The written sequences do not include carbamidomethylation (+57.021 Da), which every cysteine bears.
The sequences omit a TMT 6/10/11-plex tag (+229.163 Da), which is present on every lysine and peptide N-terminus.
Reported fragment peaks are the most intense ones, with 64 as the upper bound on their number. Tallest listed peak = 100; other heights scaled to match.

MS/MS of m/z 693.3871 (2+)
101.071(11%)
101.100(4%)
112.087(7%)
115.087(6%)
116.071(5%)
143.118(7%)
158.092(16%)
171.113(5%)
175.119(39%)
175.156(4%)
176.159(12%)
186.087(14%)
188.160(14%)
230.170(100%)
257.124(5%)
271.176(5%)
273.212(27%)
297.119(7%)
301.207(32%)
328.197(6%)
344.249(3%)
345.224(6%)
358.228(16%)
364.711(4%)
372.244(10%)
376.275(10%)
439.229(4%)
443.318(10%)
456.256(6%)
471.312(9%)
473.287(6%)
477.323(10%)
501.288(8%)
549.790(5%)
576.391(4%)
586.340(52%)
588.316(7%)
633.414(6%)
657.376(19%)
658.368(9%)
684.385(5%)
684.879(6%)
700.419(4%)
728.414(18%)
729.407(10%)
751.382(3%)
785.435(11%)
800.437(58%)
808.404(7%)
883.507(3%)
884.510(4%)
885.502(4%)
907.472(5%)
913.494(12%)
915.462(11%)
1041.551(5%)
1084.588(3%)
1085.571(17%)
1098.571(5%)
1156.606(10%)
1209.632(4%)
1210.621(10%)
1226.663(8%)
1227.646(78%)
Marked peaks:
- 175.119: y(1)+
- 345.224: y(3)+
- 473.287: y(4)+
- 658.368: y(6)+
- 800.437: y(8)+
- 915.462: y(9)+
- 1085.571: y(11)+
- 301.207: b(1)+
- 358.228: b(2)+
- 471.312: b(3)+
- 586.340: b(4)+
- 657.376: b(5)+
- 728.414: b(6)+
- 785.435: b(7)+
- 913.494: b(8)+
- 1041.551: b(9)+
- 1098.571: b(10)+
- 158.092: y(1)-NH3+
- 271.176: y(2)-NH3+
- 328.197: y(3)-NH3+
- 456.256: y(4)-NH3+
- 273.212: a(1)+
- 443.318: a(3)+
- 700.419: a(6)+
- 885.502: a(8)+
- 684.385: p-H2O++
- 684.879: p-NH3++
- 143.118: GL-CO internal
- 171.113: GL internal
- 186.087: GQ internal
- 257.124: QQ internal
- 101.071: immonium Q
- 112.087: immonium R-NH3
- 230.170: cleaved tag
Candidate: AGLDAAGQQGLR
P(correct): 99%
Also possible: -
PTMs: only the fixed ones
Elemental formula: C55[13C]4H101N18[15N]O19
Precursor error: -2.1 ppm
Bonds covered: 11 of 11
Protein match: Myoglobin (Mb, B9A9D4)
Protein positions: 115-126
Protein's organism: Oreochromis niloticus
Neutral mass: 1384.760 Da
Order taken from the database: none
Probably mixed in: AAESYGVTK, charge 2, m/z 692.40; its peaks: b(2)+ 372.244, y(1)+ 376.275, y(2)+ 477.323, b(3)+ 501.288, y(3)+ 576.391, b(4)+ 588.316, y(4)+ 633.414, b(5)+ 751.382, b(6)+ 808.404, y(6)+ 883.507, b(7)+ 907.472

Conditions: Biological source: Oreochromis niloticus niloticus. Experimental condition: fraction: 10. The proteins underwent trypsin digestion. Measured on Q Exactive (HCD).